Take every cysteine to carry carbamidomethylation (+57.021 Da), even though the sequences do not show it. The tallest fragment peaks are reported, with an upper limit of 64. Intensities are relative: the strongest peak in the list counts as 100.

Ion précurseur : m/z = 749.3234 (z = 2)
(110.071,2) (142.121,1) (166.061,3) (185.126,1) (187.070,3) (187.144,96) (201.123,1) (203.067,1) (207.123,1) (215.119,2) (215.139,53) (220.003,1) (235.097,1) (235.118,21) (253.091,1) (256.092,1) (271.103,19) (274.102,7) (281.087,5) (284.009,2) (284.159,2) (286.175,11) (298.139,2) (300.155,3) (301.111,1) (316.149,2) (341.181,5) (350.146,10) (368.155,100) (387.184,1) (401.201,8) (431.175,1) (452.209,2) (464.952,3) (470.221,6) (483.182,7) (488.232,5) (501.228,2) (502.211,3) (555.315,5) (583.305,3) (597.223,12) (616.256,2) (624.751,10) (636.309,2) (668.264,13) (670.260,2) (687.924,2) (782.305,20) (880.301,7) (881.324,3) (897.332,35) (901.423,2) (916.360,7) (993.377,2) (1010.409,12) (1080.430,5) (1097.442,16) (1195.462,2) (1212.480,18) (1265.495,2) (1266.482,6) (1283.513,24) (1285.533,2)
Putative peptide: TLADSLDNANDPHD
Est. probability: 99%
Molecular formula: C60H92N18O27
Theoretical neutral mass: 1496.6379 Da
Precursor mass error: -3.8 ppm
Share of listed intensity explained: 89%
Protein match: DIS3-like exonuclease 1 (DIS3L, Q8TF46)
Protein positions: 738-751
Precursor neutral mass: 1496.632 Da
Interpreted peaks:
110.071 H immonium
185.126 internal-LA
187.070 internal-AD
187.144 a2
201.123 internal-SL
203.067 internal-DS
207.123 internal-PH-CO
215.139 b2
235.118 internal-PH
253.091 y2-H2O
256.092 internal-ADS-H2O
271.103 y2
274.102 internal-ADS
286.175 b3
298.139 internal-DSL-H2O
300.155 internal-LAD
301.111 internal-DNA
316.149 internal-DSL
350.146 y3-H2O
368.155 y3
387.184 internal-LADS
401.201 b4
431.175 internal-DSLD
470.221 b5-H2O
483.182 y4
488.232 b5
583.305 b6-H2O
597.223 y5
668.264 y6
782.305 y7
880.301 y8-NH3
897.332 y8
901.423 b9
993.377 y9-NH3
1010.409 y9
1080.430 y10-NH3
1097.442 y10
1195.462 y11-NH3
1212.480 y11
1265.495 y12-H2O
1266.482 y12-NH3
1283.513 y12

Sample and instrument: The sample material stems from Homo sapiens. The technique used to fragment the peptides was HCD.